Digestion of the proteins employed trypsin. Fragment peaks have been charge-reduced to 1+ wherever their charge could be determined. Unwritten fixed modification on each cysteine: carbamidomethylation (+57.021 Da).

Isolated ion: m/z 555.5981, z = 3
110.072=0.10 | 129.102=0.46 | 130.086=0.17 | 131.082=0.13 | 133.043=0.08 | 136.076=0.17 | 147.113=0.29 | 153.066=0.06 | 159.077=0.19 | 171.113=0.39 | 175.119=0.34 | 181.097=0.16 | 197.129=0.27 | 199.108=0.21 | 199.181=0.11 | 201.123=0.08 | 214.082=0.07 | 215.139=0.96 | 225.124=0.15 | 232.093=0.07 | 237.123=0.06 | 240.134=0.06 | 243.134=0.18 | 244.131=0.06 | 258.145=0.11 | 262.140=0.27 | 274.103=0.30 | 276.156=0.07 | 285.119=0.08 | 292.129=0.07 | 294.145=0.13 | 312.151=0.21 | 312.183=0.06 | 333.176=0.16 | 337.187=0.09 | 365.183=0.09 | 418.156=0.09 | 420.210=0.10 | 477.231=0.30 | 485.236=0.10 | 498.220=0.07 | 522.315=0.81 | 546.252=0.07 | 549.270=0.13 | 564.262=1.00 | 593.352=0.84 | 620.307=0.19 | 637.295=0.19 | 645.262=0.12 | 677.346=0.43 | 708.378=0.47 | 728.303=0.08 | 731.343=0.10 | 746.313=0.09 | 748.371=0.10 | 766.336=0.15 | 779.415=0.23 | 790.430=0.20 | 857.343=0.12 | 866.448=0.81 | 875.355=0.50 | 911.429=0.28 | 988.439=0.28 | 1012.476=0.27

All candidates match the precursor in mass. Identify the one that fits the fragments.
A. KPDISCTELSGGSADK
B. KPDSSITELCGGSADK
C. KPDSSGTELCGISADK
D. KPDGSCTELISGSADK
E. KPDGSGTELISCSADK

(D)

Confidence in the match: 0.99
Assigned peaks:
- y1-H2O, 129.102
- y1-NH3, 130.086
- imm C(cam), 133.043
- y1, 147.113
- internal-SGS-H2O, 214.082
- internal-SGS, 232.093
- internal-ISG-H2O, 240.134
- y2-H2O, 244.131
- internal-ISG, 258.145
- y2, 262.140
- internal-SAD, 274.103
- y3, 333.176
- y4, 420.210
- y5, 477.231
- b5, 485.236
- y6-H2O, 546.252
- y6, 564.262
- b6, 645.262
- y7, 677.346
- b7-H2O, 728.303
- b7, 746.313
- y8, 790.430
- b8-H2O, 857.343
- b8, 875.355
- b9, 988.439